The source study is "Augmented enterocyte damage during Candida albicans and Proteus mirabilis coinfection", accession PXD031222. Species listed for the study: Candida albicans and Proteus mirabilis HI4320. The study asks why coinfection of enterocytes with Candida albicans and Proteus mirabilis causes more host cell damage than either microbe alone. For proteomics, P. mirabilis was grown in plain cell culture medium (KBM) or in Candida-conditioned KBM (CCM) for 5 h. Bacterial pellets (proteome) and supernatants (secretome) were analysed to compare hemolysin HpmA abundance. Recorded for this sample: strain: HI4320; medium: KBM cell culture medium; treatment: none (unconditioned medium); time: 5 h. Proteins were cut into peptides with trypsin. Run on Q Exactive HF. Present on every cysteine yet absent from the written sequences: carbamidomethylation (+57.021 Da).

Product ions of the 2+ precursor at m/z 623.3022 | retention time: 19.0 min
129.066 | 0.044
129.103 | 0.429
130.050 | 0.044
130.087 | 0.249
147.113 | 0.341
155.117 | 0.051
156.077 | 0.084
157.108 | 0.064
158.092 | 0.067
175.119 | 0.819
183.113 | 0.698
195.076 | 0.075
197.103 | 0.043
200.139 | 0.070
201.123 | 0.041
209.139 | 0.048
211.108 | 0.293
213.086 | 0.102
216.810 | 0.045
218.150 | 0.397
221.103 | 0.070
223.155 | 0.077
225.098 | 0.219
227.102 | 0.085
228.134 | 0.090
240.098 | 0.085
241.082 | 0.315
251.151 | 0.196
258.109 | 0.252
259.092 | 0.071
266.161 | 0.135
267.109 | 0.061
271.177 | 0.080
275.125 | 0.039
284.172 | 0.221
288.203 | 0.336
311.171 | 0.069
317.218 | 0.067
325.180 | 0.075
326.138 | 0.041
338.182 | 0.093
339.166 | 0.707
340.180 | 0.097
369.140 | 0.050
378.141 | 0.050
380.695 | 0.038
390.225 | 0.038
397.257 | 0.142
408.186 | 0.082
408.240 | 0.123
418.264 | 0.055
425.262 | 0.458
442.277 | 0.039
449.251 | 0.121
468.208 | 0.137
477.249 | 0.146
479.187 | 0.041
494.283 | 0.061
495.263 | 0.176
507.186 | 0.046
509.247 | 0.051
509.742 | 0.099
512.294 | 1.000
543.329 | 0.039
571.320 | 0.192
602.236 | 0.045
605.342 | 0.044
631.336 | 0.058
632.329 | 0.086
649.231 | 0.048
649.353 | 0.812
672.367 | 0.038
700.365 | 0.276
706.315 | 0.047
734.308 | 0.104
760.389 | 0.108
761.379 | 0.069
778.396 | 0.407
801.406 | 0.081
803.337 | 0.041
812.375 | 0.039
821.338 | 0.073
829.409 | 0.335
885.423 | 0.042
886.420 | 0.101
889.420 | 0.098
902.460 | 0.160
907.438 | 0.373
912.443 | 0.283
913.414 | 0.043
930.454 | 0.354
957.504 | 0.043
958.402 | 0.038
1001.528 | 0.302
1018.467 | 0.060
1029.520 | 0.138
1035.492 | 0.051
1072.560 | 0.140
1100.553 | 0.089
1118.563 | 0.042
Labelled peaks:
175.119 y1
288.203 y2
425.262 y3
512.294 y4
649.353 y5
325.180 y5 2+
778.396 y6
907.438 y7
1035.492 y8
211.108 b2
339.166 b3
468.208 b4
734.308 b6
821.338 b7
958.402 b8
157.108 y1-H2O
158.092 y1-NH3
271.177 y2-NH3
408.240 y3-NH3
494.283 y4-H2O
495.263 y4-NH3
632.329 y5-NH3
760.389 y6-H2O
380.695 y6-H2O 2+
889.420 y7-H2O
1018.467 y8-NH3
509.247 y8-H2O 2+
509.742 y8-NH3 2+
803.337 b7-H2O
183.113 a2
311.171 a3
706.315 a6
197.103 internal HS-CO
200.139 internal VQ-CO
223.155 internal HL-CO
225.098 internal HS
228.134 internal VQ
240.098 internal QE-H2O
241.082 internal EE-H2O
251.151 internal HL
258.109 internal QE
259.092 internal EE
267.109 internal EH
338.182 internal SHL
ID: [Gln->pyro-Glu]-QVQEEHSHLR
Estimated confidence: 99%
Could also be: none close
Modifications: cyclisation to pyroglutamate on the N-terminus; Molecular formula: C52H80N18O18; Calculated monoisotopic mass: 1244.5898 Da; Precursor error: +0.0 ppm; Matched intensity: 59%; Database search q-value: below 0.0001; Protein: Biosynthetic arginine decarboxylase (speA, B4F1A4); Species: Proteus mirabilis; Order taken from the database: Q1-V2
Another precursor seems to contribute: RIATEEETVAK/2 at m/z 623.84, with y1 147.113, y2 218.150, y3 317.218, y4 418.264, b4 442.277, b5 571.320, b6 700.365, b7 829.409, b8 930.454, b9 1029.520, b10 1100.553